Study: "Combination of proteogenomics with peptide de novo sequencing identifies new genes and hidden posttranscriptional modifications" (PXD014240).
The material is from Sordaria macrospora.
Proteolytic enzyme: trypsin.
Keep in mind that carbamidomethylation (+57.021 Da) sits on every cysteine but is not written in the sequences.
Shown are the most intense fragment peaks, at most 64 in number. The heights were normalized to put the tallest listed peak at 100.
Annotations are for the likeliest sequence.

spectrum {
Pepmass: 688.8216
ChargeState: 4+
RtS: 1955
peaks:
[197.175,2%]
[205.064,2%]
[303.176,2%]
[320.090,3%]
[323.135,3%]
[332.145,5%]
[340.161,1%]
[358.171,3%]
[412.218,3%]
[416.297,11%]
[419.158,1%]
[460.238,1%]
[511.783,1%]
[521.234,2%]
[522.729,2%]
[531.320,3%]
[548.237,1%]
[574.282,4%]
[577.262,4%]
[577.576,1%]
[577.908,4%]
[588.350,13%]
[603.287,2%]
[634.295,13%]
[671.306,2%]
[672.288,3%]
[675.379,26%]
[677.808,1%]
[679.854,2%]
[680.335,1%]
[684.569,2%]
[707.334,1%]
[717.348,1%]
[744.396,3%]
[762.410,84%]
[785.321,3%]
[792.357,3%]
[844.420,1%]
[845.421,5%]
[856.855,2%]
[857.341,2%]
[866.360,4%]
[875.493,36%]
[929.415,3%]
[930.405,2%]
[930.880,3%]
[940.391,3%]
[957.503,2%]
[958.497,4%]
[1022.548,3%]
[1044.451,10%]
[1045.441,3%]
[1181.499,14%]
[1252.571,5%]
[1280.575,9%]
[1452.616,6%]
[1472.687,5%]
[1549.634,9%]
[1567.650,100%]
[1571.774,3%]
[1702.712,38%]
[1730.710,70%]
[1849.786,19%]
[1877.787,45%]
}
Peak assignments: [(416.297, "y3 +KIR"), (531.320, "y4 +D"), (588.350, "y5 +G"), (675.379, "y6 +S"), (762.410, "y7 +S"), (875.493, "y8 +L"), (1022.548, "y9 +F"), (511.783, "y9(2+)"), (1472.687, "y13"), (1571.774, "y14 +V"), (634.295, "b6"), (792.357, "b8 +TG"), (929.415, "b9 +H"), (1044.451, "b10 +D"), (522.729, "b10(2+)"), (1181.499, "b11 +H"), (1280.575, "b12 +V"), (1452.616, "b14 +GD"), (1567.650, "b15 +D"), (1730.710, "b16 +Y"), (577.576, "b16(3+)"), (1877.787, "b17 +F"), (744.396, "y7-H2O"), (1549.634, "b15-H2O"), (856.855, "b16-H2O(2+)"), (857.341, "b16-NH3(2+)"), (930.405, "b17-H2O(2+)"), (930.880, "b17-NH3(2+)"), (1702.712, "a16"), (1849.786, "a17"), (684.569, "p-NH3(4+)")]
Proposed peptide: FRTGGDTGHDHVGDDYFLSSGDKIR (0.99)
PTMs: none; Theoretical neutral mass: 2751.2637 Da; Backbone bonds with an ion: 15 of 24; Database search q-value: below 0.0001; Protein's organism: Sordaria macrospora; Order taken from the database: F1-D6, T7-G8, G13-D14, K23-R25
Probable co-eluting peptide: M(+15.99)GDVIQLQGDQR, 2+, precursor 688.34. Ions: b2 205.064, y2 303.176, b3 320.090, b4 419.158, y5 603.287, y7 844.420, y8 957.503